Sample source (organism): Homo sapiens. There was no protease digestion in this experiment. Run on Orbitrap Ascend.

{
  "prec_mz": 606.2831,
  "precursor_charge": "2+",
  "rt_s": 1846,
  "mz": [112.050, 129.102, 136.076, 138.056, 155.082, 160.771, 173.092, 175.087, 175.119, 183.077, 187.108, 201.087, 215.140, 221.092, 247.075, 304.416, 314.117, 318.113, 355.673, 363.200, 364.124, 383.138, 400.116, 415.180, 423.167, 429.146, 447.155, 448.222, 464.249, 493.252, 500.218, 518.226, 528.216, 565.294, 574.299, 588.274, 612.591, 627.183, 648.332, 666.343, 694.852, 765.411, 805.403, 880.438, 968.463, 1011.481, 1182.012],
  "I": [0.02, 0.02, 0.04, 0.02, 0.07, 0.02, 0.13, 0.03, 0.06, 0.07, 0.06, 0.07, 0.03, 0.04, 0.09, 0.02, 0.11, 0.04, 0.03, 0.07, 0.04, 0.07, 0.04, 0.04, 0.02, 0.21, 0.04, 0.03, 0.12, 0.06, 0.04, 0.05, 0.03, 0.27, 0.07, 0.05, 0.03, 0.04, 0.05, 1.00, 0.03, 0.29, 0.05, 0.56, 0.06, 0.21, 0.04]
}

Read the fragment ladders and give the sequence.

For precursor m/z 606.2831 and charge 2+: neutral mass 1210.552 Da.

From a start of water plus a proton (19.018), the y ions read from the C-terminal end:
y1 175.119: +156.101 = R
y3 363.200: +188.081 = a mass that would fit G + M, or S + T
y4 464.249: +101.049 = T
y5 565.294: +101.045 = T
y6 666.343: +101.049 = T
y7 765.411: +99.068 = V
y8 880.438: +115.027 = D
y9 1011.481: +131.043 = M
Beyond the last y ion, up to the whole peptide (MH+): 200.08 = a mass that would fit A + E, or C + P

Here is the b series, read from the N-terminus and starting from a proton (1.007):
b2 201.087: +200.080 = a mass that would fit A + E, or C + P
b4 447.155: +246.068 = a mass that would fit D + M

These steps get as far as {200.080}MDVTTT{188.081}R, leaving the gaps open.

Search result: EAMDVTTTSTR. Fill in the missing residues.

- EA: calculated 200.080, observed 200.080
- ST: calculated 188.080, observed 188.081
Whole peptide: calculated 1210.550 Da, measured 1210.552.

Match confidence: confident, 99%
Annotated peaks: 666.343 [y6], 880.438 [y8], 765.411 [y7], 565.294 [y5], 429.146 [b4-18], 1011.481 [y9], 173.092 [a2], 464.249 [y4], 314.117 [b3-18], 247.075 [int MD], 183.077 [b2-18], 201.087 [b2], 363.200 [y3], 175.119 [y1], 648.332 [y6-18], 447.155 [b4], 318.113 [int AMD], 528.216 [b5-18]